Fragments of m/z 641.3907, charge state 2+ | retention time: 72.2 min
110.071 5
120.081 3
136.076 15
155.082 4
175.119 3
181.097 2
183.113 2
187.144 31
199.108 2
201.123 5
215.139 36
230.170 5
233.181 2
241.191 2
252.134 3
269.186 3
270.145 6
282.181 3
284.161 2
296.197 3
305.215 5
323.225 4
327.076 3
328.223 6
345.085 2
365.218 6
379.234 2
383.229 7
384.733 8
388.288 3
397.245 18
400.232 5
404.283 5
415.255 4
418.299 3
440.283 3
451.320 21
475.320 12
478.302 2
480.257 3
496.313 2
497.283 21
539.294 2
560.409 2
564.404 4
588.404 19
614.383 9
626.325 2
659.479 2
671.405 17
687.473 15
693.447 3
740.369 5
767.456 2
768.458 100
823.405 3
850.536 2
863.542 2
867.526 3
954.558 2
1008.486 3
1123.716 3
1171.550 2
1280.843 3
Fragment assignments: 136.076 = immonium Y | 155.082 = internal PG | 183.113 = internal LS-H2O | 187.144 = a2 | 201.123 = internal LS | 215.139 = b2 | 284.161 = internal SVP | 305.215 = intact tag | 328.223 = b3 | 384.733 = y4²⁺ | 397.245 = b4-H2O | 415.255 = b4 | 451.320 = y1 | 496.313 = b5-H2O | 614.383 = y2 | 671.405 = y3 | 768.458 = y4 | 867.526 = y5 | 954.558 = y6
Ranking: {"TLLSVPGYK[TMTpro]": "99%"}
Formula: C54[13C]7H101N11[15N]2O16
Monoisotopic mass: 1280.7665 Da
Mass error: +0.3 ppm
Intensity explained: 59%
Backbone bonds with an ion: 7 of 8
Precursor neutral mass: 1280.767 Da

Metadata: Sample origin: Rattus norvegicus. Young adult (8 weeks) and aged (70 weeks) rats received ethanol or water by gavage every other day ten times, then were tested for spatial memory and behavioral flexibility. Hippocampal proteomes and phosphoproteomes were compared between ethanol- and water-treated rats within each age group using TMTpro multiplexing, with one plex per age group fractionated into many runs. Recorded for this sample: material: hippocampus; time: young adult (8 weeks old at start); tmt mix: ethanol gavage and water gavage rats; fraction: 9. The proteins were cleaved with trypsin. The instrument was Q Exactive HF.